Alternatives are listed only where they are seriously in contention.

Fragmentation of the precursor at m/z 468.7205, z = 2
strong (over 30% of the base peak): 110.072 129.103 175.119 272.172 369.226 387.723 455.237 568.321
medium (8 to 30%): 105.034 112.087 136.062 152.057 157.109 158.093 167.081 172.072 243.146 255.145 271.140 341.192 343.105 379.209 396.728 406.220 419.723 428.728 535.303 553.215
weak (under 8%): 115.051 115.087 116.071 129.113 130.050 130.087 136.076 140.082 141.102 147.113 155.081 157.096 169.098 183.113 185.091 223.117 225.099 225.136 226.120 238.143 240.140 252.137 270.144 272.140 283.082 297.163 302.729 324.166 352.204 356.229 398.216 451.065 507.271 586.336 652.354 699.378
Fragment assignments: 175.119 is y1 +R | 272.172 is y2 +P | 553.215 is y5 +GGS[Phospho] | 115.051 is b2 +GG | 172.072 is b3 +G | 271.140 is b4 +V | 157.109 is y1-18 | 158.093 is y1-17 | 255.145 is y2-17 | 341.192 is y3-98 | 398.216 is y4-98 | 455.237 is y5-98 | 568.321 is y6-98 | 243.146 is a4 | 112.087 is imm R-17 | 129.113 is imm R
Best hit: GGGVLGGS[Phospho]PR, 99%
Molecular formula: C35H62N13O15P | Explained intensity: 36% | Bonds covered: 6 of 9 | Taxon: Neurospora crassa | Observed mass: 935.426 Da | Residues the ladder does not order: G6-S8

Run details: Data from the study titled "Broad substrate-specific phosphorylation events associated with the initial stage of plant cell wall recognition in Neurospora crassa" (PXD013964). Taxonomy: Neurospora crassa. Sample details: strain: FGSC 2489; genotype: wild type; medium: Vogel's salts, pre-grown on 2% sucrose; treatment: D-galacturonic acid + L-rhamnose; dose: 1 mM each; time: 2 minute; extract: IMAC phosphopeptide enrichment. Protease for the digest: trypsin. Mass spectrometer used: Q Exactive.